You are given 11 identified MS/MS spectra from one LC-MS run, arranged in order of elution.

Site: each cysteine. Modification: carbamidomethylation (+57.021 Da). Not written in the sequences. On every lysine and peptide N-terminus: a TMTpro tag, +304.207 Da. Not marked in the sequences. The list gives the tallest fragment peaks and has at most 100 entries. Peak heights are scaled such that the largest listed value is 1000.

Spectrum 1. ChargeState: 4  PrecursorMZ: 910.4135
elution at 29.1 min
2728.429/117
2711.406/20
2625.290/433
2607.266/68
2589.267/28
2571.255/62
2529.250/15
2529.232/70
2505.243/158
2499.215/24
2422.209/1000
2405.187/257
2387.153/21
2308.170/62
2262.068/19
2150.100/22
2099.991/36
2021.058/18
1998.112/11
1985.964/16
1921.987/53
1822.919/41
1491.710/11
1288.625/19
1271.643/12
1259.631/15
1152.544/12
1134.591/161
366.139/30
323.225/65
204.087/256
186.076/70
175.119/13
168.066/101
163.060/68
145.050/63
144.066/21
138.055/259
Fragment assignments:
y1 +R	175.119
y11	1134.591
y12 +H	1271.643
b9	1288.625
b17	1985.964
HexNAc fragment oxonium	138.055
HexNAc fragment oxonium	144.066
HexNAc-2H2O oxonium	168.066
HexNAc-H2O oxonium	186.076
HexNAc oxonium	204.087
HexHexNAc oxonium	366.139
Y0	2422.209
Y1	2625.290
Hits:
- N(HexNAc2Hex5)GTEVVSCHPQGSTAGVVYR, probability 0.90
Elemental formula: C142[13C]7H241N31[15N]2O69S; Monoisotopic mass: 3637.6260 Da; Share of listed intensity explained: 64%; Observed mass: 3637.625 Da

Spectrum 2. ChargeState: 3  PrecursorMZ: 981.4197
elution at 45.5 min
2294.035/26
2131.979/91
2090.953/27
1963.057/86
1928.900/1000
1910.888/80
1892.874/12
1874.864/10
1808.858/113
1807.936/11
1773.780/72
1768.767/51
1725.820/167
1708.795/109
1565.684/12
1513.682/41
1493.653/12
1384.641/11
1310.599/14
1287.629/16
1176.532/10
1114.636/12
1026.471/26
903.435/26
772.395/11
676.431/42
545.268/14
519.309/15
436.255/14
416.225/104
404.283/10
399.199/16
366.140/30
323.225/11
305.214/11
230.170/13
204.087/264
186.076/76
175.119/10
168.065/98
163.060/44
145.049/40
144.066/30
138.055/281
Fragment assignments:
y1 +R	175.119
y4 +PGS	416.225
y5 +E	545.268
y7 +NL	772.395
y8 +M	903.435
y11 +GTD	1176.532
b1 +M	436.255
b9	1310.599
y4-NH3	399.199
HexNAc fragment oxonium	138.055
HexNAc fragment oxonium	144.066
HexNAc-2H2O oxonium	168.065
HexNAc-H2O oxonium	186.076
HexNAc oxonium	204.087
HexHexNAc oxonium	366.140
Y0	1725.820
Y1	1928.900
Y2	2131.979
Y3	2294.035
whole tag	305.214
Hits:
- MN(HexNAc2Hex5)GTDMNLEPGSR, probability 0.90
Elemental formula: C109[13C]7H193N21[15N]2O60S2; Monoisotopic mass: 2941.2375 Da; Share of listed intensity explained: 72%; Observed mass: 2941.237 Da

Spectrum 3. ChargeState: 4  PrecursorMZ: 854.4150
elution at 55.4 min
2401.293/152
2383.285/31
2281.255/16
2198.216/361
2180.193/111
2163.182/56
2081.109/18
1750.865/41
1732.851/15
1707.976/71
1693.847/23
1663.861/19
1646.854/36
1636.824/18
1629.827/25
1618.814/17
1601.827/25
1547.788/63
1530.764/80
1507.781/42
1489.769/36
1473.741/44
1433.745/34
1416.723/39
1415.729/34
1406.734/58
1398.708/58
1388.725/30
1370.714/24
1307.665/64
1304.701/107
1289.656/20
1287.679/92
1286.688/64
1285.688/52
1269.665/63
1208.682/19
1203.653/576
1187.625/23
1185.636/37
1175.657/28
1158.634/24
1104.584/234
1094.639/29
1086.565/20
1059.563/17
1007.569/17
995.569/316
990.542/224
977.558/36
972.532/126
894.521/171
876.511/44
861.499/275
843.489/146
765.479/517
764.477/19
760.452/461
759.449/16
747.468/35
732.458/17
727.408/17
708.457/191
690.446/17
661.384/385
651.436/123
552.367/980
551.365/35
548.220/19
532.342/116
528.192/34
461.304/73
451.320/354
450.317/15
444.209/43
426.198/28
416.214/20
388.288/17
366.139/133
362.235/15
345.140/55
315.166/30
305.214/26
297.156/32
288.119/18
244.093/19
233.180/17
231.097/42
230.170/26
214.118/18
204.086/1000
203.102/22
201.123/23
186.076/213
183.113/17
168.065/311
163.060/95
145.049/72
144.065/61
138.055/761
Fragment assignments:
y1 +K	451.320
y2 +T	552.367
y3 +V	651.436
y4 +G	708.457
y5 +G	765.479
y6 +E	894.521
y7 +T	995.569
y8 +V	1094.639
y9 +N	1208.682
b1 +G	362.235
b2 +V	461.304
b3 +A	532.342
b4 +E	661.384
b5 +V	760.452
b6 +T	861.499
b7 +E	990.542
b8 +N	1104.584
b9 +V	1203.653
b10 +T	1304.701
b11 +E	1433.745
b13 +GG	1547.788
b14 +V	1646.854
y4-H2O	690.446
y5-H2O	747.468
y6-H2O	876.511
y7-H2O	977.558
b6-H2O	843.489
b7-H2O	972.532
b8-H2O	1086.565
b9-H2O	1185.636
b10-H2O	1286.688
b10-NH3	1287.679
b11-H2O	1415.729
b11-NH3	1416.723
b12-NH3	1473.741
b13-NH3	1530.764
b14-NH3	1629.827
a5	732.458
a9	1175.657
HexNAc fragment oxonium	138.055
HexNAc fragment oxonium	144.065
HexNAc-2H2O oxonium	168.065
HexNAc-H2O oxonium	186.076
HexNAc oxonium	204.086
HexHexNAc oxonium	366.139
Hex2HexNAc oxonium	528.192
Y0	2198.216
Y1	2401.293
internal VT-H2O	183.113
internal VT	201.123
internal TE-CO	203.102
internal NV	214.118
internal TE	231.097
internal EN	244.093
internal TEG	288.119
internal NVT-H2O	297.156
internal NVT	315.166
internal TEN	345.140
internal VTEN	444.209
whole tag	305.214
Hits:
- GVAEVTEN(HexNAc2Hex5)VTEGGVTK, probability 0.90
Elemental formula: C128[13C]14H238N22[15N]4O68; Monoisotopic mass: 3413.6316 Da; Share of listed intensity explained: 87%; Observed mass: 3413.631 Da

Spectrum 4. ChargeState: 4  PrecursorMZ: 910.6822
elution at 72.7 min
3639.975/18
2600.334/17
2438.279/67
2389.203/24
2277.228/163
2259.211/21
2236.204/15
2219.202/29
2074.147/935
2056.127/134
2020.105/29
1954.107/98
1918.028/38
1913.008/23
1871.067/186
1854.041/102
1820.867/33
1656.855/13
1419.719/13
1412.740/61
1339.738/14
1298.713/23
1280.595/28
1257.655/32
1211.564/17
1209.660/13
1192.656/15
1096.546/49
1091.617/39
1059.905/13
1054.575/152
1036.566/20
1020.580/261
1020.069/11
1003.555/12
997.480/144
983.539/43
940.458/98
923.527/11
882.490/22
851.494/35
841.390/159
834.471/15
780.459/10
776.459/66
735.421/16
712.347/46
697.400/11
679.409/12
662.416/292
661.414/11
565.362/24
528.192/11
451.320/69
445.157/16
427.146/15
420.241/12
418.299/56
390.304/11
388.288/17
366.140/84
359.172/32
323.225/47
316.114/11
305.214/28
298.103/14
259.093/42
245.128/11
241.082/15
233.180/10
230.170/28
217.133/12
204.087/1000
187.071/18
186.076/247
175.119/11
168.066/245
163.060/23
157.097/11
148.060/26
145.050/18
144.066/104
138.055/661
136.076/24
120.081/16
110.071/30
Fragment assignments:
y1 +K	451.320
y2 +N	565.362
y3 +P	662.416
y4 +N	776.459
y5 +F	923.527
y6 +P	1020.580
y7 +A	1091.617
y8 +T	1192.656
y9 +F	1339.738
b1 +I	418.299
b3 +NF	679.409
b4 +T	780.459
b5 +A	851.494
b8 +PFN	1209.660
y6-NH3	1003.555
b5-NH3	834.471
a1	390.304
HexNAc fragment oxonium	138.055
HexNAc fragment oxonium	144.066
HexNAc-2H2O oxonium	168.066
HexNAc-H2O oxonium	186.076
HexNAc oxonium	204.087
HexHexNAc oxonium	366.140
Hex2HexNAc oxonium	528.192
Y0	1871.067
Y1	2074.147
Y2	2277.228
internal PF-CO	217.133
internal PF	245.128
internal PFN	359.172
immonium F	120.081
whole tag	305.214
Hits:
- INFTAPFNPNK, glycosylated (about 1769 Da of glycan, composition uncertain), probability 0.90
Observed mass: 3638.700 Da

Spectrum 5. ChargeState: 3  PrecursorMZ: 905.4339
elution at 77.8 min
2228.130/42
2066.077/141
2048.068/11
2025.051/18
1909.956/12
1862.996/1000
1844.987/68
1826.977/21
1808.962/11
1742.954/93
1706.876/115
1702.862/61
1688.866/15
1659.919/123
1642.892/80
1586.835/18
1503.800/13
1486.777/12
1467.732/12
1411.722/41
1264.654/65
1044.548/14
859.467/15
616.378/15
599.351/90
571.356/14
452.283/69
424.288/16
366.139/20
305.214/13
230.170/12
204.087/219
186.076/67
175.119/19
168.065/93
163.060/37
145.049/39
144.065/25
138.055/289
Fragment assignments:
y1 +R	175.119
y6	616.378
b1 +F	452.283
b2 +F	599.351
b4 +PY	859.467
b6 +AN	1044.548
a1	424.288
a2	571.356
HexNAc fragment oxonium	138.055
HexNAc fragment oxonium	144.065
HexNAc-2H2O oxonium	168.065
HexNAc-H2O oxonium	186.076
HexNAc oxonium	204.087
HexHexNAc oxonium	366.139
Y0	1659.919
Y1	1862.996
Y2	2066.077
Y3	2228.130
whole tag	305.214
Hits:
- FFPYAN(HexNAc2Hex4)GTLGIR, probability 0.90
Elemental formula: C113[13C]7H185N19[15N]2O49; Monoisotopic mass: 2713.2806 Da; Share of listed intensity explained: 75%; Observed mass: 2713.280 Da

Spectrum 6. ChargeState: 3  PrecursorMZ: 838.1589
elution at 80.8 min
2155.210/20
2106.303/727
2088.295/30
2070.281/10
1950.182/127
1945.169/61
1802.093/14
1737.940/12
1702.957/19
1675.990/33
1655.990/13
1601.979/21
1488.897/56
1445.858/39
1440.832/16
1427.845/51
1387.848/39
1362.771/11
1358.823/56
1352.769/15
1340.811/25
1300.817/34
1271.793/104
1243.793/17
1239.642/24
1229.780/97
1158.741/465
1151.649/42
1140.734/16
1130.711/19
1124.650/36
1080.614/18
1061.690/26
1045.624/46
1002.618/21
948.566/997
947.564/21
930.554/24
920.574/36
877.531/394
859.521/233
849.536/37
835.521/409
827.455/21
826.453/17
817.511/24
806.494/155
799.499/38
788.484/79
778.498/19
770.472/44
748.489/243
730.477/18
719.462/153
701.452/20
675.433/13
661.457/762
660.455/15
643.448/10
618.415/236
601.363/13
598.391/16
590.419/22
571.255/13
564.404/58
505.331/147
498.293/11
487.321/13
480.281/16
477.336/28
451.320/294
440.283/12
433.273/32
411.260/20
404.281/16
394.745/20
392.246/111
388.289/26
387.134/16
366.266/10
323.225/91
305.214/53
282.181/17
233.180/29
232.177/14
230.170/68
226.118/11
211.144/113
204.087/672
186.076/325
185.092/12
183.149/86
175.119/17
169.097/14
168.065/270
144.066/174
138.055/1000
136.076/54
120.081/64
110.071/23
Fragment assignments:
y1 +K	451.320
y2 +L	564.404
y3 +P	661.457
y4 +S	748.489
y5 +S	835.521
y7 +LI	1061.690
y8 +P	1158.741
y9 +A	1229.780
y10 +A	1300.817
y11 +S	1387.848
y12 +T	1488.897
y13 +I	1601.979
b1 +S	392.246
b2 +I	505.331
b3 +I	618.415
b4 +T	719.462
b5 +S	806.494
b6 +A	877.531
b7 +A	948.566
b8 +P	1045.624
b10 +LI	1271.793
b11 +S	1358.823
b12 +S	1445.858
b14 +PL	1655.990
y3-H2O	643.448
y4-H2O	730.477
y5-H2O	817.511
y8-H2O	1140.734
b2-H2O	487.321
b4-H2O	701.452
b5-H2O	788.484
b6-H2O	859.521
b7-H2O	930.554
b11-H2O	1340.811
b12-H2O	1427.845
a2	477.336
a3	590.419
a5	778.498
a6	849.536
a7	920.574
a10	1243.793
HexNAc fragment oxonium	138.055
HexNAc fragment oxonium	144.066
HexNAc-2H2O oxonium	168.065
HexNAc-H2O oxonium	186.076
HexNAc oxonium	204.087
Y1+++	770.472
Y0	2106.303
internal AP	169.097
internal PL-CO	183.149
internal SP	185.092
internal PL	211.144
internal APL	282.181
internal PLIS	411.260
internal PLISS	498.293
whole tag	305.214
Hits:
- SIITSAAPLISSPLK + O-linked sugar of composition HexNAc2 (+406.159 Da) (site open), probability 0.90
Observed mass: 2511.455 Da

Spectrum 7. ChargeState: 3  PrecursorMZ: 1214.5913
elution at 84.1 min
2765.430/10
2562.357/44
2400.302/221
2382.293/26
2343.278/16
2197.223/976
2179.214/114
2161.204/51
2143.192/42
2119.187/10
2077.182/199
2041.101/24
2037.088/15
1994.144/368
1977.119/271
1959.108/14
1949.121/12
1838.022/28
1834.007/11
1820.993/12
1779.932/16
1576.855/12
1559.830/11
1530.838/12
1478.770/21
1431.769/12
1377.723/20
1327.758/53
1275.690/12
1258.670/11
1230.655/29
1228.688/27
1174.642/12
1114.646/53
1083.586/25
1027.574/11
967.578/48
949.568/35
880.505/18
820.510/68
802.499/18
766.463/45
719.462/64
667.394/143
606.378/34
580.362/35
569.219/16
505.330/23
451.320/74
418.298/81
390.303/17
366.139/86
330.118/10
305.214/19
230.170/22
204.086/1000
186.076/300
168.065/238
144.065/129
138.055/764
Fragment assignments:
y1 +K	451.320
y2 +E	580.362
y3 +S	667.394
y4 +V	766.463
y5 +N	880.505
y6 +F	1027.574
y7 +F	1174.642
y8 +T	1275.690
y11 +STL	1576.855
b1 +I	418.298
b2 +S	505.330
b3 +T	606.378
b4 +L	719.462
b5 +T	820.510
b6 +F	967.578
b7 +F	1114.646
b8 +N	1228.688
b9 +V	1327.758
y8-NH3	1258.670
y11-NH3	1559.830
b5-H2O	802.499
b6-H2O	949.568
a1	390.303
HexNAc fragment oxonium	138.055
HexNAc fragment oxonium	144.065
HexNAc-2H2O oxonium	168.065
HexNAc-H2O oxonium	186.076
HexNAc oxonium	204.086
HexHexNAc oxonium	366.139
Y0	1994.144
Y1	2197.223
Y1+Fuc	2343.278
Y2	2400.302
Y3	2562.357
whole tag	305.214
Hits:
- ISTLTFFN(HexNAc5Hex3Fuc1)VSEK, probability 0.90
Elemental formula: C144[13C]14H255N21[15N]4O70; Monoisotopic mass: 3640.7514 Da; Share of listed intensity explained: 83%; Observed mass: 3640.752 Da

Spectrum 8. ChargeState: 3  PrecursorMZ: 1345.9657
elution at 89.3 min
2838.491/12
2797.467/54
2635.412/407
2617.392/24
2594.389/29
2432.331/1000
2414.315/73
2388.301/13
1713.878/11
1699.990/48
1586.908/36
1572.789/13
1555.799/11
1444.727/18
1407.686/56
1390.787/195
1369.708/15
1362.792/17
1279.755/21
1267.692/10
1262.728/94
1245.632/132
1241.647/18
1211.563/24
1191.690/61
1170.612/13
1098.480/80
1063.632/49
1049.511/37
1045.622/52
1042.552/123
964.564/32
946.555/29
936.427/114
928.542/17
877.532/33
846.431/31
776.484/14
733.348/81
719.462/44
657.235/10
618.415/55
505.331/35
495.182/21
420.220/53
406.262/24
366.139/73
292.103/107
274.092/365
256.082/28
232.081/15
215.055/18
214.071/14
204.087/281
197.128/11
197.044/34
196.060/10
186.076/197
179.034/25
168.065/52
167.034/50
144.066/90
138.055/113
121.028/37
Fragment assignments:
y4	420.220
y7 +PTD	733.348
y8 +L	846.431
y10 +PV	1042.552
y11 +Q	1170.612
y12 +A	1241.647
y13 +Q	1369.708
y15 +SV	1555.799
y17 +GT	1713.878
b1 +T	406.262
b2 +V	505.331
b3 +L	618.415
b4 +T	719.462
b5 +G	776.484
b6 +T	877.532
b7 +S	964.564
b8 +V	1063.632
b9 +Q	1191.690
b10 +A	1262.728
b11 +Q	1390.787
b13 +PV	1586.908
b14 +L	1699.990
b7-H2O	946.555
b8-H2O	1045.622
a11	1362.792
HexNAc fragment oxonium	138.055
HexNAc fragment oxonium	144.066
HexNAc-2H2O oxonium	168.065
HexNAc-H2O oxonium	186.076
HexNAc oxonium	204.087
NeuAc-H2O oxonium	274.092
NeuAc oxonium	292.103
HexHexNAc oxonium	366.139
HexHexNAcNeuAc oxonium	657.235
Y0	2432.331
Y1	2635.412
internal PV	197.128
Hits:
- TVLTGTSVQAQPVLPTDSASR with O-linked sugar of composition HexNAc2Hex2NeuAc3 (+1603.551 Da); the site is not settled, probability 0.90
Observed mass: 4034.875 Da

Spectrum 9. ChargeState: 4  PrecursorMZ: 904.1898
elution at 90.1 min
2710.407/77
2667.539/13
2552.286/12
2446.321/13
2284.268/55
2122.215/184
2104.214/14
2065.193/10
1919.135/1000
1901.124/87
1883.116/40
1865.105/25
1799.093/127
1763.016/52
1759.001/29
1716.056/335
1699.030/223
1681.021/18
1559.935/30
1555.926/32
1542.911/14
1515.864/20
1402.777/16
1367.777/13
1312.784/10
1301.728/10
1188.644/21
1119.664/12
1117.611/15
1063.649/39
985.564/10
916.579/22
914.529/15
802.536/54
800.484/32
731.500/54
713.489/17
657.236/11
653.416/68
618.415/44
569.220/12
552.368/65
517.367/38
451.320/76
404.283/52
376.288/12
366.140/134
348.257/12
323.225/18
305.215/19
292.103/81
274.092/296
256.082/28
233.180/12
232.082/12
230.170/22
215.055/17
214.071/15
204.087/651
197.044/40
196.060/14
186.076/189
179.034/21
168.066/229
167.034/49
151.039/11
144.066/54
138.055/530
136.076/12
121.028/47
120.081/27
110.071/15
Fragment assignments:
y1 +K	451.320
y2 +T	552.368
y3 +T	653.416
y4 +F	800.484
y5 +N	914.529
y6 +A	985.564
y9 +LTL	1312.784
b1 +V	404.283
b2 +L	517.367
b3 +T	618.415
b4 +L	731.500
b5 +A	802.536
b6 +N	916.579
b7 +F	1063.649
b4-H2O	713.489
a1	376.288
HexNAc fragment oxonium	138.055
HexNAc fragment oxonium	144.066
HexNAc-2H2O oxonium	168.066
HexNAc-H2O oxonium	186.076
HexNAc oxonium	204.087
NeuAc-H2O oxonium	274.092
NeuAc oxonium	292.103
HexHexNAc oxonium	366.140
HexHexNAcNeuAc oxonium	657.236
Y0	1716.056
Y1	1919.135
Y1+Fuc	2065.193
Y2	2122.215
Y3	2284.268
Y4	2446.321
immonium F	120.081
whole tag	305.215
Hits:
- VLTLAN(HexNAc4Hex4Fuc1NeuAc1)FTTK, probability 0.90
Elemental formula: C140[13C]14H255N19[15N]4O73; Monoisotopic mass: 3612.7300 Da; Share of listed intensity explained: 78%; Observed mass: 3612.730 Da

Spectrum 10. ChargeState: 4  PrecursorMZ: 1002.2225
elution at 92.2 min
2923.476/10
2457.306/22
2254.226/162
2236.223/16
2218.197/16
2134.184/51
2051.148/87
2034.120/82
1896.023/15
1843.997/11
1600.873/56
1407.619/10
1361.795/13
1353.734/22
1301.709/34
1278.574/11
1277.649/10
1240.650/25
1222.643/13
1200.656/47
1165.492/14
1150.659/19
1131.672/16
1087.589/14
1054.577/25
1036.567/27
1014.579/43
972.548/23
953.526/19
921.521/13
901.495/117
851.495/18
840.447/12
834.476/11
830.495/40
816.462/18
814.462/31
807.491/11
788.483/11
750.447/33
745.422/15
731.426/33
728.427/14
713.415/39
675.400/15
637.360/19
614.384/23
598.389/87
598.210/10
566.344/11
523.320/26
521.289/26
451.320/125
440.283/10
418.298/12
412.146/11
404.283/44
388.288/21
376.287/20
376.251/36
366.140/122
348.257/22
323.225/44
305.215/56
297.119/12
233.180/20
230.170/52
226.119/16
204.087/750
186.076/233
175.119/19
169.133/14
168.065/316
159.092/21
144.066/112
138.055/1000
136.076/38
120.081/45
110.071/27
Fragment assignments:
y1 +K	451.320
y2 +F	598.389
y3 +D	713.415
y4 +T	814.462
y5 +S	901.495
y6 +I	1014.579
y7 +W	1200.656
y8 +T	1301.709
b1 +A	376.251
b2 +F	523.320
b3 +N	637.360
b4 +L	750.447
b5 +T	851.495
b7 +WI	1150.659
b5-NH3	834.476
a1	348.257
HexNAc fragment oxonium	138.055
HexNAc fragment oxonium	144.066
HexNAc-2H2O oxonium	168.065
HexNAc-H2O oxonium	186.076
HexNAc oxonium	204.087
HexHexNAc oxonium	366.140
Y0	2051.148
Y1	2254.226
Y2	2457.306
immonium F	120.081
immonium W	159.092
whole tag	305.215
Hits:
- AFNLTWISTDFK carrying about 1955 Da of N-glycan of unsettled composition, probability 0.90
Observed mass: 4004.861 Da

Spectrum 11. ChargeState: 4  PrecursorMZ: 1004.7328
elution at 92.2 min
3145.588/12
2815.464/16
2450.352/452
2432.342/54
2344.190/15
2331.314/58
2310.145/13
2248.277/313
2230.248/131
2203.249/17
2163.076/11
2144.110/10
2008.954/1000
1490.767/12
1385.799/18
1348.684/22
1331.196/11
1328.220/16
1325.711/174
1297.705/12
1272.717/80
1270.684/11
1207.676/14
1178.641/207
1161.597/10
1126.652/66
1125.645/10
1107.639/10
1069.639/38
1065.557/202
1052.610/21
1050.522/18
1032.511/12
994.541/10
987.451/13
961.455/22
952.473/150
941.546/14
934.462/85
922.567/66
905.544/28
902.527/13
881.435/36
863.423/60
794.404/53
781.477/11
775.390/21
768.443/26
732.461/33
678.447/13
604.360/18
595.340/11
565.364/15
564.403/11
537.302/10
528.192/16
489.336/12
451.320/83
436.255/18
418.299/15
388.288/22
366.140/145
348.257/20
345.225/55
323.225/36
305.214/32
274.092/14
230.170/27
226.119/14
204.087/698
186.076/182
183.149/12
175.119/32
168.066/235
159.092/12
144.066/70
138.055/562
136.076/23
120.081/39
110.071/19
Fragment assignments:
y1 +K	451.320
y2 +N	565.364
y3 +L	678.447
y5 +PF	922.567
y6 +F	1069.639
b1 +M	436.255
b2 +T	537.302
b4 +QE	794.404
b5 +S	881.435
b6 +A	952.473
b7 +L	1065.557
b8 +I	1178.641
b9 +F	1325.711
y5-NH3	905.544
y6-NH3	1052.610
b5-H2O	863.423
b6-H2O	934.462
HexNAc fragment oxonium	138.055
HexNAc fragment oxonium	144.066
HexNAc-2H2O oxonium	168.066
HexNAc-H2O oxonium	186.076
HexNAc oxonium	204.087
HexHexNAc oxonium	366.140
Hex2HexNAc oxonium	528.192
Y1	2450.352
Y3	2815.464
immonium F	120.081
whole tag	305.214
Hits:
- MTQESALIFPFLNK, glycosylated (about 1769 Da of glycan, composition uncertain), probability 0.90
Observed mass: 4014.902 Da

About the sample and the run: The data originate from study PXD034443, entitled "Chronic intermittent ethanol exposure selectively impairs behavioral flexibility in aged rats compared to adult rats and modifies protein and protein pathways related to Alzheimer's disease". Origin (species): Rattus norvegicus. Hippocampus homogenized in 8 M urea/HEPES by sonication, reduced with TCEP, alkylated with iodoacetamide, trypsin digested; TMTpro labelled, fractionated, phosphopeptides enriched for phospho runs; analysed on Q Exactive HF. Conditions of this sample: material: hippocampus; time: young adult (8 weeks old at start); tmt mix: ethanol gavage and water gavage rats; fraction: 15. Digestion was done with trypsin. For these measurements the instrument was Q Exactive HF.